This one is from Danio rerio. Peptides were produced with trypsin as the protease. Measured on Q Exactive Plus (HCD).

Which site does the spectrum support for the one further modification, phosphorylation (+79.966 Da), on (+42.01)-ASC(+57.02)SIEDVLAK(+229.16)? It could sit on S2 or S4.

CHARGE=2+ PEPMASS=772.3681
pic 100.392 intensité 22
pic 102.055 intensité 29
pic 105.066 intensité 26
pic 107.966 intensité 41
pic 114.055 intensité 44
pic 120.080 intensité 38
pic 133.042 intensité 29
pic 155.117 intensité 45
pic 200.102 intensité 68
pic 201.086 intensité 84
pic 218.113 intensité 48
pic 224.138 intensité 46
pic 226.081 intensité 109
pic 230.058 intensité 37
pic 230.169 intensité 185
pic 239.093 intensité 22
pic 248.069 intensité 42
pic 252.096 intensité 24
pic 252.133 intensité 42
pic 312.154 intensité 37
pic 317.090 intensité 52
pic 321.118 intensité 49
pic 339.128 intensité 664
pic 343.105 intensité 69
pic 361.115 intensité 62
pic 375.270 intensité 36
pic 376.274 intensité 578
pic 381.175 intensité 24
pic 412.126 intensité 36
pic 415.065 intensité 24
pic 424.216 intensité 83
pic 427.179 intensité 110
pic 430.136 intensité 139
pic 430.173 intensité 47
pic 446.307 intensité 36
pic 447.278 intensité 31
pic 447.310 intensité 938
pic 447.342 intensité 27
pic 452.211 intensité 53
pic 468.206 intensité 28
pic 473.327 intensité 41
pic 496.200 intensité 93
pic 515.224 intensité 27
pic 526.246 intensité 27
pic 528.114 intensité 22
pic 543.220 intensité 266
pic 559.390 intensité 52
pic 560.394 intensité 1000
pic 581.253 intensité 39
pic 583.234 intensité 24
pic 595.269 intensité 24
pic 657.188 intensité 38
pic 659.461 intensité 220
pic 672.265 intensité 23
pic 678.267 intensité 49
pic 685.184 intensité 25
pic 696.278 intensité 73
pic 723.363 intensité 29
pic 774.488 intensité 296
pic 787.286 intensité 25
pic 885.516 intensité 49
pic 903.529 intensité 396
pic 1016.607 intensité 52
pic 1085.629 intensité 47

The evidence from b2 at 201.086 and b3 at 361.115 fits S4 and not S2. The location is S4: (+42.01)-ASC(+57.02)S(+79.97)IEDVLAK(+229.16).

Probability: 99%
Ions assigned:
y3	560.394
y2	447.310
y1	376.274
y6	903.529
y5	774.488
b5-H3PO4	543.220
y4	659.461
intact tag	230.169
b4-H3PO4	430.136
b2	201.086
b3-H2O	343.105
b3	361.115
y7	1016.607
y6-H2O	885.516
y8-H3PO4	1085.629
b1	114.055
internal-SC(+57.02)	248.069
internal-SC(+57.02)-H2O	230.058
imm E	102.055
imm C(cam)	133.042
b7-H3PO4	787.286
internal-SC(+57.02)S(+79.97)	415.065
b6-H3PO4	672.265
b4	528.114